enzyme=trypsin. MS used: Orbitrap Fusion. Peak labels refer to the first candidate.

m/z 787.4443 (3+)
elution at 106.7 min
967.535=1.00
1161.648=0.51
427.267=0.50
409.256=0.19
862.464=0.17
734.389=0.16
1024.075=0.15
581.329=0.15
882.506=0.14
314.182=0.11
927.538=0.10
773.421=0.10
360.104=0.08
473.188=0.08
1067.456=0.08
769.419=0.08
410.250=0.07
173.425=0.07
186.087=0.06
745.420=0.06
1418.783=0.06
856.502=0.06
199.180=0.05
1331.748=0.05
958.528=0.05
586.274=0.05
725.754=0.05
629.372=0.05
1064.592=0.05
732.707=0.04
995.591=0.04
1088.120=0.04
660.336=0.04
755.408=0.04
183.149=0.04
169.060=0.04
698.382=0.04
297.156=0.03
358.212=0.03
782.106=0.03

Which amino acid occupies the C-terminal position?
R, arginine.

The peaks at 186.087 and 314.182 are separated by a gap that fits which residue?
Observed 128.095, residue mass 128.095, matched to lysine (K).

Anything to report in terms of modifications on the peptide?
Negative.

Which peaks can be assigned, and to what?
- 629.372: y(6)+
- 856.502: y(8)+
- 927.538: y(9)+
- 1064.592: y(10)+
- 1161.648: y(11)+
- 581.329: y(11)++
- 1331.748: y(13)+
- 1418.783: y(14)+
- 745.420: y(15)++
- 862.464: y(17)++
- 967.535: y(19)++
- 1024.075: y(20)++
- 1088.120: y(21)++
- 725.754: y(21)+++
- 186.087: b(2)+
- 314.182: b(3)+
- 427.267: b(4)+
- 958.528: y(19)-H2O++
- 169.060: b(2)-NH3+
- 297.156: b(3)-NH3+
- 409.256: b(4)-H2O+
- 358.212: internal PIF

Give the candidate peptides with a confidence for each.
GQKLPIFSASGLPHANLAAQIAR (confidence 0.99)